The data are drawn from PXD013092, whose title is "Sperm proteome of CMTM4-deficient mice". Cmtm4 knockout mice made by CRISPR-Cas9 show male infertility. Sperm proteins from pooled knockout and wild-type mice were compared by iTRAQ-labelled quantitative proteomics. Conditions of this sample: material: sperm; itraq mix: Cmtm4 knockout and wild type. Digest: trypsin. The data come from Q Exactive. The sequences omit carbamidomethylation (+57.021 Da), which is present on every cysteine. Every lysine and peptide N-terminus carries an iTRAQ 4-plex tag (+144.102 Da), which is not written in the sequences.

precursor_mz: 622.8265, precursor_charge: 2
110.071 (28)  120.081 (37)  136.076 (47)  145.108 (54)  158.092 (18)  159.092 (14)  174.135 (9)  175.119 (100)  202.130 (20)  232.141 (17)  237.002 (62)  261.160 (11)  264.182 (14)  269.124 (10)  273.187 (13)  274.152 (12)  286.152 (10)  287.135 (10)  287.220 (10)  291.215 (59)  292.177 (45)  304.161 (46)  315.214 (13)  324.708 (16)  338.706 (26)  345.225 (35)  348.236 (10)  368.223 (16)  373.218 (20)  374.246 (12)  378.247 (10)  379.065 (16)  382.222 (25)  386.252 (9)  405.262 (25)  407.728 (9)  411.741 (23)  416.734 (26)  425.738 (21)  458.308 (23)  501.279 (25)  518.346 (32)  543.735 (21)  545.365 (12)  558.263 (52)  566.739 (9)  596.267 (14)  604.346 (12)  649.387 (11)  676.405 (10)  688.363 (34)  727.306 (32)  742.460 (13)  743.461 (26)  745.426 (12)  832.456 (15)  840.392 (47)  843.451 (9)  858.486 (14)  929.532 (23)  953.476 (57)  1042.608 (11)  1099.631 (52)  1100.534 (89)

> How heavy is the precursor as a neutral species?
It comes to 1243.638 Da, via (m/z − 1.00728) × 2.

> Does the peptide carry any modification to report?
No.

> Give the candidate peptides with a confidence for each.
FILMYEER
Confidence: 0.99

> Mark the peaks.
120.081 is Imm-F | 136.076 is Imm-Y | 145.108 is cleaved tag | 158.092 is y1-NH3 | 175.119 is y1 | 264.182 is a1 | 286.152 is y2-H2O | 287.135 is y2-NH3 | 292.177 is b1 | 304.161 is y2 | 405.262 is b2 | 518.346 is b3 | 596.267 is y4 | 649.387 is b4 | 727.306 is y5 | 840.392 is y6 | 953.476 is y7

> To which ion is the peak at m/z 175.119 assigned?
The signal at m/z 175.119 corresponds to y1, namely the last residue (R), charge 1+.

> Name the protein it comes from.
Dual specificity mitogen-activated protein kinase kinase 4 (Map2k4, P47809), residues 364 to 371.